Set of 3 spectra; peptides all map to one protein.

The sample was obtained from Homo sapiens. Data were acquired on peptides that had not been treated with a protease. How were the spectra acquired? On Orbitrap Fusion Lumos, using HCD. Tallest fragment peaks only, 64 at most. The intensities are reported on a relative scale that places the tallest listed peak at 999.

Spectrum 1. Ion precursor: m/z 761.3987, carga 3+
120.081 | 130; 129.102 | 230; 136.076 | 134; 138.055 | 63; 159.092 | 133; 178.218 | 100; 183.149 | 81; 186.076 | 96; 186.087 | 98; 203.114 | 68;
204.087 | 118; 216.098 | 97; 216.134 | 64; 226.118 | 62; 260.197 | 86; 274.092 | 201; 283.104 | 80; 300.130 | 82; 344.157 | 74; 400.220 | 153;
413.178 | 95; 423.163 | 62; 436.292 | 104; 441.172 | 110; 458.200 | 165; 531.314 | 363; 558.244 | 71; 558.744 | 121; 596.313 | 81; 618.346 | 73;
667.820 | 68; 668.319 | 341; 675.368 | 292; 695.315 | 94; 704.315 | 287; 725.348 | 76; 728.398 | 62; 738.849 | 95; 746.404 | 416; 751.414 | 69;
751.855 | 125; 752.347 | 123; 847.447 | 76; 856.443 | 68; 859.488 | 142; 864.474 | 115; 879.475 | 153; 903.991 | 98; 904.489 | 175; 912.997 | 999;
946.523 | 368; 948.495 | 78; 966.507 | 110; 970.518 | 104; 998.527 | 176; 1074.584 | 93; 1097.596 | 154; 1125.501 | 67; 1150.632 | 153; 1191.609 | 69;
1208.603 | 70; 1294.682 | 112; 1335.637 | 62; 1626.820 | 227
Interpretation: ASQGNPPLKEWQSLAGSPSSKL (prob. 99%)
Annotation: {"260.197": "y2", "531.314": "y5", "618.346": "y6", "675.368": "y7", "746.404": "y8", "859.488": "y9", "946.523": "y10", "1074.584": "y11", "864.474": "y16^2", "912.997": "y17^2", "998.527": "y19^2", "344.157": "b4", "458.200": "b5", "1208.603": "b11", "728.398": "y8-H2O", "903.991": "y17-H2O^2", "904.489": "y17-NH3^2", "441.172": "b5-NH3", "186.087": "int(QG)", "216.098": "int(SQ)", "216.134": "int(SK)", "300.130": "int(QGN)", "400.220": "int(QSLA)", "436.292": "int(PPLK)", "751.414": "int(PPLKEW)", "159.092": "Imm-W"}

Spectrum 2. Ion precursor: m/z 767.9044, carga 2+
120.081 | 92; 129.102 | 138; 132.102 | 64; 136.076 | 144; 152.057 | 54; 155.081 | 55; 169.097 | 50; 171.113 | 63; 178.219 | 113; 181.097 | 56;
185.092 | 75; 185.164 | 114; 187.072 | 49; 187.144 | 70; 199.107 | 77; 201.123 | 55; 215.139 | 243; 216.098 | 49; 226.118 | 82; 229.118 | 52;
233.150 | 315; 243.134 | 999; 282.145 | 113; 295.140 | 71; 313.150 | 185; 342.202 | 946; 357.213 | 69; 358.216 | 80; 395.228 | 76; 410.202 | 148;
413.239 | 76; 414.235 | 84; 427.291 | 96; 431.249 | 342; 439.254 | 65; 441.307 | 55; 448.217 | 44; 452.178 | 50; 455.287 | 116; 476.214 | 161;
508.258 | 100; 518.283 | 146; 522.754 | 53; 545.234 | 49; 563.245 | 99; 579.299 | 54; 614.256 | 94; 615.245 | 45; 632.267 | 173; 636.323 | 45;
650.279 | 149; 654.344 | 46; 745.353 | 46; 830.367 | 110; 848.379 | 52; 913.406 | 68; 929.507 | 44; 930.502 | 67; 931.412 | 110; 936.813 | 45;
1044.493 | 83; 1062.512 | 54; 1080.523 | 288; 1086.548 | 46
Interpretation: LEVIPSQYSSPTTI (prob. 99%)
Annotation: {"132.102": "y1", "233.150": "y2", "431.249": "y4", "518.283": "y5", "1080.523": "y10", "243.134": "b2", "342.202": "b3", "455.287": "b4", "930.502": "b8", "413.239": "y4-H2O", "1062.512": "y10-H2O", "1086.548": "b10-H2O", "215.139": "a2", "427.291": "a4", "171.113": "int(PT-CO)", "181.097": "int(PT-H2O)", "185.092": "int(PS)", "199.107": "int(PT)", "201.123": "int(EV-CO)", "216.098": "int(SQ)", "229.118": "int(EV)", "295.140": "int(PSQ-H2O)", "313.150": "int(PSQ)", "439.254": "int(EVIP)", "476.214": "int(PSQY)", "563.245": "int(PSQYS)", "650.279": "int(PSQYSS)", "136.076": "Imm-Y"}

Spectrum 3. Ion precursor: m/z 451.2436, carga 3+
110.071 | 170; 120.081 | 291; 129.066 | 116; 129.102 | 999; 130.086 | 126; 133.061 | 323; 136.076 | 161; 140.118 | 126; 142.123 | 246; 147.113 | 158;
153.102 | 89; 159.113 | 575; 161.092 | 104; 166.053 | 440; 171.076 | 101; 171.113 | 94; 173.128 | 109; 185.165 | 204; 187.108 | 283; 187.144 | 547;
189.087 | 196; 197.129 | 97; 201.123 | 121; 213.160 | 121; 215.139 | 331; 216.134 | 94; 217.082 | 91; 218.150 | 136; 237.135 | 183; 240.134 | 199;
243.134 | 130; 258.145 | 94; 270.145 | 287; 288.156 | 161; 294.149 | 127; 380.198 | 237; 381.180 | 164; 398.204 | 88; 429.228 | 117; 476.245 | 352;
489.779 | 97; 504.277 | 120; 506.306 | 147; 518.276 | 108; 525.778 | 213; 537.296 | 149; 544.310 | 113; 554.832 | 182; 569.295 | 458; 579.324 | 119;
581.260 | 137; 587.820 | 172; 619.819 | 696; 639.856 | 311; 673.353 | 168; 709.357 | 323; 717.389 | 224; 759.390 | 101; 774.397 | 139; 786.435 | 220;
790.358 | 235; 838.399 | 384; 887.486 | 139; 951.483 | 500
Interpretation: ITSVLEKEASKM(ox) (prob. 99%)
Annotation: {"166.053": "y1", "294.149": "y2", "381.180": "y3", "581.260": "y5", "709.357": "y6", "838.399": "y7", "951.483": "y8", "476.245": "y8^2", "525.778": "y9^2", "569.295": "y10^2", "619.819": "y11^2", "215.139": "b2", "774.397": "y7-CH4SO", "887.486": "y8-CH4SO", "537.296": "y10-CH4SO^2", "587.820": "y11-CH4SO^2", "197.129": "b2-H2O", "187.144": "a2", "270.145": "int(TSV-H2O)", "288.156": "int(TSV)"}

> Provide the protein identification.
Peroxisomal bifunctional enzyme (EHHADH, Q08426).

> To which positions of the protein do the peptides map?
ITSVLEKEASKM (340-351), LEVIPSQYSSPTTI (443-456), ASQGNPPLKEWQSLAGSPSSKL (702-723).

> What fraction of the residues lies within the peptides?
Residues covered: 48; residues in the protein: 723; coverage: 7%.